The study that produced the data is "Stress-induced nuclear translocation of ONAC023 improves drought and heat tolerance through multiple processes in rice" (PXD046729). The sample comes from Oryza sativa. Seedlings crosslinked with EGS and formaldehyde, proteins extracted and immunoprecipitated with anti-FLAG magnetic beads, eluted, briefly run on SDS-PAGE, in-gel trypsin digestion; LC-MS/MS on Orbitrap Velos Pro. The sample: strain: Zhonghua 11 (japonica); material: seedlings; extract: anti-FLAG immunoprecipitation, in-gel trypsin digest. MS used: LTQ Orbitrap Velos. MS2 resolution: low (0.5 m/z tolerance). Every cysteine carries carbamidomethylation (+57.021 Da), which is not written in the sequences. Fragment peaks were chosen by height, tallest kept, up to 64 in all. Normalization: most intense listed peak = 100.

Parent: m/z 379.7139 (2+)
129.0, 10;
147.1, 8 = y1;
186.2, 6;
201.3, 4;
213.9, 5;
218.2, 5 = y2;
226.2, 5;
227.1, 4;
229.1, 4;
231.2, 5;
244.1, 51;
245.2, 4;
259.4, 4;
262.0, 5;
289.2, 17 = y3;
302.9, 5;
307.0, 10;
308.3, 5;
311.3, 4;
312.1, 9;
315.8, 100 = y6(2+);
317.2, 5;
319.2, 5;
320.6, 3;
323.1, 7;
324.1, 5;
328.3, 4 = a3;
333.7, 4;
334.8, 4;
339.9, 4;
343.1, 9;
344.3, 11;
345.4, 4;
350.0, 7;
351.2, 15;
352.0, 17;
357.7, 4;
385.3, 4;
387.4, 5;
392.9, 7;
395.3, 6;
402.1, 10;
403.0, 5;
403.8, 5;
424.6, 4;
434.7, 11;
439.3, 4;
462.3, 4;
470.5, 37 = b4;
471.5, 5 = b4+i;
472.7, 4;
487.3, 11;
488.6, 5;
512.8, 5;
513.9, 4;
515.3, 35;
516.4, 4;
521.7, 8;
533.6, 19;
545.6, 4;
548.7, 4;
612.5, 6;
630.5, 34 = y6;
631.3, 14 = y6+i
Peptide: QK[Acetyl]GNAAK
Estimated probability: 45%
Could also be: [Acetyl]-QKGNAAK (confidence 40%)
The site of the modification is ambiguous.
Precursor neutral mass: 757.413 Da